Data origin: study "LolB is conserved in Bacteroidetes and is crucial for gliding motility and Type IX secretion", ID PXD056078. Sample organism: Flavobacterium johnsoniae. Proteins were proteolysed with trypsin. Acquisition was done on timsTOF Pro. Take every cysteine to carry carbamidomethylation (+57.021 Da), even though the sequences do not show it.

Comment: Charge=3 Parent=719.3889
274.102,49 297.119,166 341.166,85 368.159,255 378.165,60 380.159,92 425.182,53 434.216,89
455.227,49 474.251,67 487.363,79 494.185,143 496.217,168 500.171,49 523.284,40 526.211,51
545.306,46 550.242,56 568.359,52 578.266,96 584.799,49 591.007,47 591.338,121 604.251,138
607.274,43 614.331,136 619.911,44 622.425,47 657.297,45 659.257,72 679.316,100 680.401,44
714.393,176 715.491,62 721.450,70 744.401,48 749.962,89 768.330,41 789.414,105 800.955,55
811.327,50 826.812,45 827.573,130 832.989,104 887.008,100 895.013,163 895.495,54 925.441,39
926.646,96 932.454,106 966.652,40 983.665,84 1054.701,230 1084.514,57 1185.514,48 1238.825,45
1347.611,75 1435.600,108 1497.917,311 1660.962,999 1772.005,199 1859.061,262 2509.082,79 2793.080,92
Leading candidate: D[Dehydrated]GAAAQYGSDAIAGVINIVLKK
Match probability: 0.35
Neutral mass: 2155.145 Da
Interpreted peaks:
1660.962 → y16
1497.917 → y15
368.159 → b5
1054.701 → y10
1772.005 → y17-NH3
496.217 → b6
297.119 → b4
895.013 → y17^2+
827.573 → y7
926.646 → y8
983.665 → y9
487.363 → y4
274.102 → internal-SDA
1238.825 → y12
619.911 → y12^2+
966.652 → y9-NH3